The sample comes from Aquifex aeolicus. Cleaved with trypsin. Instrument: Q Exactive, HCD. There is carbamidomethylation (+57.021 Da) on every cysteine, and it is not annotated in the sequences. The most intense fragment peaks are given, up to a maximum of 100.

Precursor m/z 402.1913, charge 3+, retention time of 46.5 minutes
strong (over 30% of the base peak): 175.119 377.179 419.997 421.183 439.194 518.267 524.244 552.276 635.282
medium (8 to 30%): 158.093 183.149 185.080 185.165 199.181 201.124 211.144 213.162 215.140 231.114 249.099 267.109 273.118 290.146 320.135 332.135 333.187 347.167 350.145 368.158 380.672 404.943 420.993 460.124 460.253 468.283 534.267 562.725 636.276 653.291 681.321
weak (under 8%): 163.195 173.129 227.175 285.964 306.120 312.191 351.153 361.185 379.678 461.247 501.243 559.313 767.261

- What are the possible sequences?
  EHTALEFSDR (0.99)

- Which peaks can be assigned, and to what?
  y1-NH3 158.09 | y1 175.12 | b2-H2O 249.10 | b2 267.11 | y2-NH3 273.12 | y2 290.15 | b3-H2O 350.15 | b3 368.16 | y3 377.18 | b4-H2O 421.18 | b4 439.19 | y4 524.24 | b5-H2O 534.27 | b5 552.28 | y5-H2O 635.28 | y5 653.29 | b6 681.32

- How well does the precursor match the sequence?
  The error is 0.0 ppm relative to the theoretical m/z of 402.1913.